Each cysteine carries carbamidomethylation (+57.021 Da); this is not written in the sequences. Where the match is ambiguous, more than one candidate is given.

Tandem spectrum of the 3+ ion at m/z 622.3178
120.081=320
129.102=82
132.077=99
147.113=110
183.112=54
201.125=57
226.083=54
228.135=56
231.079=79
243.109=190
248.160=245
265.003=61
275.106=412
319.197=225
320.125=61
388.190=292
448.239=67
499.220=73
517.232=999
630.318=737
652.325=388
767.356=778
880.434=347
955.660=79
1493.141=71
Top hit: (+26.02)-TM(+15.99)LELLNQLDGFEATK (prob. 90%)
Modified residues: an acetaldehyde adduct on the N-terminus and oxidation on M2; Monoisotopic mass: 1863.9288 Da; Precursor mass error: +1.5 ppm; Matched intensity: 91%; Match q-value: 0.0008; Protein: 26S proteasome regulatory subunit 8 (PSMC5, P62195); Position in protein: 272-287; Taxon: Homo sapiens; Measured neutral mass: 1863.932 Da; Order not shown by the fragments: T1-M2, L6-Q8, G11-F12
Identified fragments: 120.081 = F immonium, 129.102 = y_1-H2O, 147.113 = y_1, 228.135 = internal LN, 243.109 = internal NQ, 248.160 = y_2, 275.106 = b_2, 319.197 = y_3, 320.125 = internal DGF, 388.190 = b_3, 448.239 = y_4, 499.220 = b_4-H2O, 517.232 = b_4, 630.318 = b_5, 652.325 = y_6, 767.356 = y_7, 880.434 = y_8

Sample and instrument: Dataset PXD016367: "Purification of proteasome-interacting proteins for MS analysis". Sample from Homo sapiens. The study screens for proteins that interact with the proteasome in human HCT116 cells. Cells with an endogenous PSMD6-EGFP-3xFLAG knock-in and untagged wild-type cells were formaldehyde cross-linked, and proteasome complexes were affinity-purified with anti-FLAG beads for LC-MS/MS, with wild type as the background control. The sample: strain: HCT116; material: cells; genotype: PSMD6-EGFP-3xFLAG knock-in (homozygous); treatment: formaldehyde cross-linking 0.2%; extract: anti-FLAG pull-down, FLAG peptide elution. The proteins had been digested by trypsin. Recorded with HCD fragmentation (instrument: Q Exactive).